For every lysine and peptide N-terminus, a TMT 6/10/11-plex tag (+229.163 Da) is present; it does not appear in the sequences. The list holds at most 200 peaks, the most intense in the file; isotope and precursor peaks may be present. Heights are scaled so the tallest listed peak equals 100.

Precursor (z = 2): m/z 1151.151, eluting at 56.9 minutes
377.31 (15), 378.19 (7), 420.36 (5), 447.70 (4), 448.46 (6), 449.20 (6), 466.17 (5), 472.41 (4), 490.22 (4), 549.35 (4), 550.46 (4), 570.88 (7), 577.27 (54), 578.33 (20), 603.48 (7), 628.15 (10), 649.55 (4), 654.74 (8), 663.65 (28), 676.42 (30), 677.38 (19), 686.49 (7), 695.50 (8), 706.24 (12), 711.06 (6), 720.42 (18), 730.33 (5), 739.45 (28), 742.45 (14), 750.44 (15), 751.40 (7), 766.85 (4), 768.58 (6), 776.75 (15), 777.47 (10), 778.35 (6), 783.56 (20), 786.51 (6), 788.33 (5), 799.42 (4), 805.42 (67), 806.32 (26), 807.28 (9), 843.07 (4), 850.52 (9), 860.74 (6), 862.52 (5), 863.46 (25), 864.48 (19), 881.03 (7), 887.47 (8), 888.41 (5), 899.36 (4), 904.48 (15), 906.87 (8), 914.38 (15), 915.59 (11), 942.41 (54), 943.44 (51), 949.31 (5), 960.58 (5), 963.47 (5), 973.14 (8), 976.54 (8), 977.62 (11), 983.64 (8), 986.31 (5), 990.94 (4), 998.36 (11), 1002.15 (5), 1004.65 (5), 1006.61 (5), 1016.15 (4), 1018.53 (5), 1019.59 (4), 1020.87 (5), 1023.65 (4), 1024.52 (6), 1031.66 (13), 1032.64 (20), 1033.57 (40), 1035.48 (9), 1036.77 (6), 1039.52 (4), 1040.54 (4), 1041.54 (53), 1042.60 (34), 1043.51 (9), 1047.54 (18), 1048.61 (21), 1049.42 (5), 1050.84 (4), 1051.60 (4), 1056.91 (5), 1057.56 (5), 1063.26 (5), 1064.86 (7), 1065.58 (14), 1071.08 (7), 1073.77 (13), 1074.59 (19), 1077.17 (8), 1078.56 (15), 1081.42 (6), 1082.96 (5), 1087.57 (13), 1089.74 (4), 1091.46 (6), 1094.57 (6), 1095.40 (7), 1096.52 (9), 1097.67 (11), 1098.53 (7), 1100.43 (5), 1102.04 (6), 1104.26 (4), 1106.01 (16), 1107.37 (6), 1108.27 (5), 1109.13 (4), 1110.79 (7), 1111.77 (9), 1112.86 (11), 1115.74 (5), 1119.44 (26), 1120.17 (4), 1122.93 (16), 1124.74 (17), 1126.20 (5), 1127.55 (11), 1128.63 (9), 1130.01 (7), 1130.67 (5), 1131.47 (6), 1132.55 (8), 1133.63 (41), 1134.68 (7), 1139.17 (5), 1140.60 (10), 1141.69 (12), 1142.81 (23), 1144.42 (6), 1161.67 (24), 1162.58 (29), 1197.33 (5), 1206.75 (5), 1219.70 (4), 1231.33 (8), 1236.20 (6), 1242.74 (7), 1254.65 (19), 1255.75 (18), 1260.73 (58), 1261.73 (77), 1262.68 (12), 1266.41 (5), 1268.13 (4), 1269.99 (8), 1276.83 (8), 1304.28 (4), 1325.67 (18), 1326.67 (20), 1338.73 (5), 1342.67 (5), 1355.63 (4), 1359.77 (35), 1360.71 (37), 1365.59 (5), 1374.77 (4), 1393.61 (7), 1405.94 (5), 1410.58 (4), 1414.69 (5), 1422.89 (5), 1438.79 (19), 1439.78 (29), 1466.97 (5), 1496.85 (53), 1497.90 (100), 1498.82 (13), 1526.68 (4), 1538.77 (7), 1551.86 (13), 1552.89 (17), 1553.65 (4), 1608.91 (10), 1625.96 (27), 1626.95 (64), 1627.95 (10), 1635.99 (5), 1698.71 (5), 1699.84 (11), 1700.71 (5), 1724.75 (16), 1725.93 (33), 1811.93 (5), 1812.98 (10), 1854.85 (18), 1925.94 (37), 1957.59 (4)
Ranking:
  FAEVEHVVNAILFLLSDR	99%
PTMs: only the fixed ones
Molecular formula: C104[13C]4H170N25[15N]O29
Calculated mass: 2300.2732 Da
Matched intensity: 31%
Protein match: L-xylulose reductase (DCXR, Q7Z4W1)
Organism: Homo sapiens
Observed mass: 2300.287 Da
Explained peaks:
377.31	b1 or y3
420.36	a2
490.22	y4
549.35	a3
577.27	b3
578.33	b3 M+1
603.48	y5
676.42	b4
750.44	y6
751.40	y6 M+1
777.47	a5
805.42	b5
806.32	b5 M+1
863.46	y7
942.41	b6
976.54	y8
1041.54	b7
1042.60	b7 M+1
1047.54	y9
1140.60	b8
1161.67	y10
1242.74	y11-H2O
1254.65	b9
1255.75	b9 M+1
1260.73	y11
1325.67	b10
1359.77	y12
1360.71	y12 M+1
1438.79	b11
1496.85	y13
1551.86	b12
1608.91	y14-NH3
1625.96	y14
1811.93	b14

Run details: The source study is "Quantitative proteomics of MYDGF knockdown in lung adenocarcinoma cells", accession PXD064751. Taxonomy: Homo sapiens. The proteins had been digested by trypsin. Fragment spectra were generated by CID and measured on Orbitrap Fusion Lumos. MS2 resolution: low (0.5 m/z tolerance).